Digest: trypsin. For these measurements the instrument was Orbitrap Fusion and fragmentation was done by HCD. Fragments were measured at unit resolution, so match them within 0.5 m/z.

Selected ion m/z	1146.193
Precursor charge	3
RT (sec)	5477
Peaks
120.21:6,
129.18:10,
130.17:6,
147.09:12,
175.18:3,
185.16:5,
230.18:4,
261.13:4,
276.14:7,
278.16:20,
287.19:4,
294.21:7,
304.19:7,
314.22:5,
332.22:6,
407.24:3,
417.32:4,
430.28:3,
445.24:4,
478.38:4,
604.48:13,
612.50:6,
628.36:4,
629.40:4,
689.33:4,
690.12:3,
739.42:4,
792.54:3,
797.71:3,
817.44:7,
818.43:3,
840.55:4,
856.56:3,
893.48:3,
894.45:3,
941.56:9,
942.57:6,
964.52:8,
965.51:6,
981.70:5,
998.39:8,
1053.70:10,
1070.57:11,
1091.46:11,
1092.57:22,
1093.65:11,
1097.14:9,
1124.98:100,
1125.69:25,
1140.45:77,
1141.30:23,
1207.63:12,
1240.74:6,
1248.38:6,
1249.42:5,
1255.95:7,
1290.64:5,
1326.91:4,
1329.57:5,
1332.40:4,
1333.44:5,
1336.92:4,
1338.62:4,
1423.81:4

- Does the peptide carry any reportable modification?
  Yes. Mods: oxidation on M15.

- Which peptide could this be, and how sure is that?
  FRCPEALFQPSFLGM[+15.9949]ESCGIHETTFNSIMK
Chance of being right: 90%

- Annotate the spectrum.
  147.09 y1 +K; 278.16 y2 +M; 478.38 y4 +SI; 739.42 y6 +FN; 840.55 y7 +T; 941.56 y8 +T; 1070.57 y9 +E; 1207.63 y10 +H; 604.48 y10 2+; 1124.98 y20 2+; 304.19 b2 +FR; 407.24 b3 +C; 817.44 b7; 964.52 b8 +F; 1092.57 b9 +Q; 1423.81 b12 +PSF; 129.18 y1-H2O; 261.13 y2-NH3; 998.39 y18-H2O 2+; 287.19 b2-NH3; 276.14 a2; 1097.14 y29 3+ or b29 3+; 1140.45 precursor-H2O 3+; 818.43 b7 iso1; 942.57 y8 iso1; 1093.65 b9 iso1

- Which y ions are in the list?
  y1, y2, y4, y6, y7, y8, y9, y10 and y20.

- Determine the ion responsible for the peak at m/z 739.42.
  The signal at m/z 739.42 corresponds to y6, namely the last 6 residues (FNSIMK), charge 1+.